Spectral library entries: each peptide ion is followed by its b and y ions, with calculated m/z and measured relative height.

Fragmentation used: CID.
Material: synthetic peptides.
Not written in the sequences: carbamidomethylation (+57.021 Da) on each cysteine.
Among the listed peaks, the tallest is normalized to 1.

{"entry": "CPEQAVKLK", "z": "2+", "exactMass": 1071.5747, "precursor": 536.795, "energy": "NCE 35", "mz_array": [258.09,260.20,387.13,388.29,407.20,408.25,456.78,463.74,487.36,515.19,558.40,586.23,685.30,686.46,813.39,815.50,912.55,926.48], "intensity_array": [0.43,0.71,0.86,0.86,0.29,0.43,1.00,0.57,0.71,1.00,0.86,0.29,1.00,0.86,0.57,1.00,0.29,1.00], "label": ["b2","y2","b3","y3","b7++","y7++","y8++","b8++","y4","b4","y5","b5","b6","y6","b7","y7","y8","b8"]}

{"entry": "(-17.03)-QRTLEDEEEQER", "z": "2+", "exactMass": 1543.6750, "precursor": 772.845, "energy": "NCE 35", "mz_array": [268.14,304.16,369.19,432.22,482.27,561.26,611.31,639.28,685.79,690.31,717.33,726.34,819.35,855.38,934.37,984.43,1063.42,1113.47,1176.50,1241.53,1277.55,1370.57], "intensity_array": [0.06,0.02,0.04,0.15,0.04,0.22,0.25,0.01,0.01,0.22,0.01,1.00,0.85,0.18,0.37,0.22,0.13,0.21,0.09,0.08,0.15,0.15], "label": ["b2","y2","b3","y3","b4","y4","b5","y10++","b11++","y5","y11++","b6","y6","b7","y7","b8","y8","b9","y9","b10","y10","b11"]}

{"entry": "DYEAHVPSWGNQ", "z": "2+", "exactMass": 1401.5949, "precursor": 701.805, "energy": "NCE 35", "mz_array": [261.12,279.10,318.14,358.16,408.14,462.72,479.18,504.22,543.24,562.76,571.75,591.25,616.24,628.77,644.29,688.30,715.30,787.37,812.36,899.39,924.43,995.47,1085.47,1124.51,1142.49,1256.53], "intensity_array": [0.10,0.04,0.12,0.02,0.04,0.04,0.02,0.20,0.04,0.11,0.22,0.05,0.12,1.00,0.25,0.50,0.59,0.08,0.08,0.26,0.13,0.07,0.51,0.09,0.64,0.63], "label": ["y2","b2","y3","b6++","b3","y8++","b4","y4","b9++","y10++","b10++","y5","b5","b11++","y11++","y6","b6","y7","b7","b8","y8","y9","b9","y10","b10","b11"]}

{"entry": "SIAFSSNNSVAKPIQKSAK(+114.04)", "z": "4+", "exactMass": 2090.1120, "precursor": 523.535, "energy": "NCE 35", "mz_array": [201.12,272.16,395.24,419.23,424.25,462.27,500.28,506.26,507.31,542.83,558.30,592.36,593.29,603.81,607.33,631.01,635.88,692.90,749.92,793.44,836.95], "intensity_array": [0.09,0.03,0.02,0.02,0.02,0.05,0.03,0.04,0.03,0.21,0.12,0.15,0.10,0.01,0.18,1.00,0.12,0.11,0.01,0.01,0.08], "label": ["b2","b3","y10+++","b4","y11+++","y12+++","y13+++","b5","y8++","y9++","y15+++","y10++","b6","b12++","y16+++","y17+++","y11++","y12++","y13++","y14++","y15++"]}

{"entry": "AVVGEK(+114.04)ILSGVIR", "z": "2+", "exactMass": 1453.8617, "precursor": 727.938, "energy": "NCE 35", "mz_array": [270.18,288.20,327.20,387.27,444.29,456.25,500.32,531.32,564.84,584.34,593.35,640.88,642.89,644.41,692.42,698.38,757.49,811.47,924.55,999.63,1011.58,1068.60,1128.67,1167.67,1185.69,1280.76,1284.76], "intensity_array": [0.02,0.12,0.02,0.04,0.40,0.04,0.07,0.62,0.05,0.04,0.44,0.10,1.00,0.50,0.04,0.14,0.40,0.17,0.31,0.20,0.23,0.03,0.04,0.13,0.20,0.11,0.04], "label": ["b3","y2","b4","y3","y4","b5","y8++","y5","y9++","b11++","y10++","b12++","y11++","y6","y12++","b6","y7","b7","b8","y8","b9","b10","y9","b11","y10","b12","y11"]}

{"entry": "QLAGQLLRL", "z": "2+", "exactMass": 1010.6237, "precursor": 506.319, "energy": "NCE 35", "mz_array": [242.15,288.20,313.19,385.75,401.29,440.77,514.37,642.43,699.45,770.49], "intensity_array": [0.18,1.00,0.09,0.18,0.64,0.55,0.73,0.09,0.36,0.55], "label": ["b2","y2","b3","y7++","y3","b8++","y4","y5","y6","y7"]}

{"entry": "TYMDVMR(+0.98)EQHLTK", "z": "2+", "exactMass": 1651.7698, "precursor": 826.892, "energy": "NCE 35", "mz_array": [248.16,265.12,361.24,378.21,396.16,498.30,511.19,522.27,571.80,610.25,626.36,629.32,646.77,694.84,703.32,741.29,753.84,755.40,776.37,898.38,912.49,1027.42,1043.53,1142.60,1155.48,1257.63,1292.54,1388.67,1405.62,1506.67], "intensity_array": [0.09,0.08,0.14,0.02,0.04,0.23,0.19,0.02,0.07,0.26,0.23,0.15,0.03,0.41,0.02,0.30,0.07,1.00,0.07,0.03,0.26,0.09,0.51,0.16,0.05,0.14,0.12,0.16,0.18,0.15], "label": ["y2","b2","y3","y6++","b3","y4","b4","y8++","y9++","b5","y5","y10++","b10++","y11++","b11++","b6","b12++","y6","y12++","b7","y7","b8","y8","y9","b9","y10","b10","y11","b11","b12"]}

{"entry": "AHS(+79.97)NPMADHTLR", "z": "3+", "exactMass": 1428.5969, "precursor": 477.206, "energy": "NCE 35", "mz_array": [175.12,209.10,245.58,263.66,288.20,294.10,321.17,356.69,359.62,376.10,389.25,395.14,422.21,452.65,470.74,490.14,521.18,526.31,527.76,571.71,587.20,611.26,628.25,641.34,679.79,712.37,718.24,789.27,843.41,904.30,940.47], "intensity_array": [0.19,1.00,0.06,0.71,0.16,0.16,0.74,0.32,0.10,0.13,0.64,0.10,0.19,0.19,0.81,0.35,0.16,0.61,0.64,0.23,0.23,0.55,0.10,0.58,0.06,0.94,0.13,0.06,0.13,0.16,0.06], "label": ["y1","b2","b4++","y4++","y2","b5++","y5++","y6++","b6++","b3","y3","b7++","y7++","b8++","y8++","b4","b9++","y4","y9++","b10++","b5","y10++","b11++","y5","y11++","y6","b6","b7","y7","b8","y8"]}